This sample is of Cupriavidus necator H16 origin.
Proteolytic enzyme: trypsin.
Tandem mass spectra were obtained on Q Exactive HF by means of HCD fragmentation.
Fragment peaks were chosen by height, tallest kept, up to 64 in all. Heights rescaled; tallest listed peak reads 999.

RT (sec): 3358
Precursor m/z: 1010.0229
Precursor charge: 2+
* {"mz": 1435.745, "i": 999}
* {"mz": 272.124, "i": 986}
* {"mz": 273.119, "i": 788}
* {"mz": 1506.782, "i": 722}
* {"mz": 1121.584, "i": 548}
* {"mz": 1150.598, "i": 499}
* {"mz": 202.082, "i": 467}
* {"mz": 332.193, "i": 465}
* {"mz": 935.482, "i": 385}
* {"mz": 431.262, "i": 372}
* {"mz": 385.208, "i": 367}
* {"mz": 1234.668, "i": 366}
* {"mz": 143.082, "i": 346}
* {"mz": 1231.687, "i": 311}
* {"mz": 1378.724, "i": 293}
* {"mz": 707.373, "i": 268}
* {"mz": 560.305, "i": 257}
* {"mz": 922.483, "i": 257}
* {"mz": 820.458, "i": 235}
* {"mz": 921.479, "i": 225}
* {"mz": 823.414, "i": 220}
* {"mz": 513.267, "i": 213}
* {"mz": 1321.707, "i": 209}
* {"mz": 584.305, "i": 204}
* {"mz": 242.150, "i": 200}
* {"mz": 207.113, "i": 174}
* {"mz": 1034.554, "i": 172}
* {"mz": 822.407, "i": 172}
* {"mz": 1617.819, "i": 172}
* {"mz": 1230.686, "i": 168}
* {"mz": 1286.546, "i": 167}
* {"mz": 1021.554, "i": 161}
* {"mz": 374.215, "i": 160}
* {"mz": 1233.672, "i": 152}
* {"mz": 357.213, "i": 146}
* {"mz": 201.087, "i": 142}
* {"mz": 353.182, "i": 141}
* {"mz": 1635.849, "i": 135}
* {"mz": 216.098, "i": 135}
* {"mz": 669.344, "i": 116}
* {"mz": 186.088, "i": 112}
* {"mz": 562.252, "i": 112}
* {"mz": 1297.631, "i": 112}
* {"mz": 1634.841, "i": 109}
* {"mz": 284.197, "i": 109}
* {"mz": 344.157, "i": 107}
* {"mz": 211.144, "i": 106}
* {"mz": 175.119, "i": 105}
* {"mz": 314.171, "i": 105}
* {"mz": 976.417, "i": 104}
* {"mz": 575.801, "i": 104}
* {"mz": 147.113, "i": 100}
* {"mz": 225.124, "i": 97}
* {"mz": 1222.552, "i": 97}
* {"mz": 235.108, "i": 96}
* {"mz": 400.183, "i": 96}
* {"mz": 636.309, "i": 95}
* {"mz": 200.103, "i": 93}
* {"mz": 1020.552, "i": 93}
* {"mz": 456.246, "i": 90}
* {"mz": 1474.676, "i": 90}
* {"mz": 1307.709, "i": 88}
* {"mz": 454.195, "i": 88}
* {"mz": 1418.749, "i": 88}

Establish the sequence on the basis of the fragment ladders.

The precursor's neutral mass is 2018.031 Da, given m/z 1010.0229 and charge 2+.

y ladder, starting at 19.018 for water plus a proton, read from the C-terminus:
y1 147.113: +128.095 = K
y3 332.193: +185.080 = a gap that could be A + N, or G + Q
y4 431.262: +99.069 = V
y5 560.305: +129.043 = E
y6 707.373: +147.068 = F
y7 820.458: +113.085 = L/I
y8 935.482: +115.024 = D
y9 1034.554: +99.072 = V
y10 1121.584: +87.030 = S
y11 1234.668: +113.084 = L/I
y12 1321.707: +87.039 = S
y13 1378.724: +57.017 = G
y14 1435.745: +57.021 = G
y15 1506.782: +71.037 = A
y16 1634.841: +128.059 = Q
The whole peptide (MH+) lies 384.20 above the last y ion, matching a gap, not read here

b ladder from the N-terminus, baseline proton = 1.007:
b2 143.082: +142.075 = a gap consistent with A + A
b3 272.124: +129.042 = E
b4 385.208: +113.084 = L/I
b5 513.267: +128.059 = Q
b6 584.305: +71.038 = A

So far the sequence reads {142.075}ELQAGGSLSVDLFEV{185.080}K, with masses in place of the unread parts. Each L may be isoleucine.

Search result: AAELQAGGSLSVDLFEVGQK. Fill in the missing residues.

- AA: calculated 142.074, observed 142.075
- GQ: calculated 185.080, observed 185.080
Peptide mass: 2018.032 Da (calculated).

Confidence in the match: 99%
Matched peaks:
b2: 143.08
y1: 147.11
internal GQ: 186.09
internal QA: 200.10
internal AE: 201.09
internal GGS: 202.08
internal LQ: 242.15
b3: 272.12
internal AGGS: 273.12
internal AEL: 314.17
y3: 332.19
a4: 357.21
b4: 385.21
y4: 431.26
b5: 513.27
y5: 560.31
b6: 584.31
y6: 707.37
y7: 820.46
y8: 935.48
y9: 1034.55
y10: 1121.58
y11: 1234.67
y12: 1321.71
y13: 1378.72
y14: 1435.75
y15: 1506.78
y16-NH3: 1617.82
y16: 1634.84
y16 isotope: 1635.85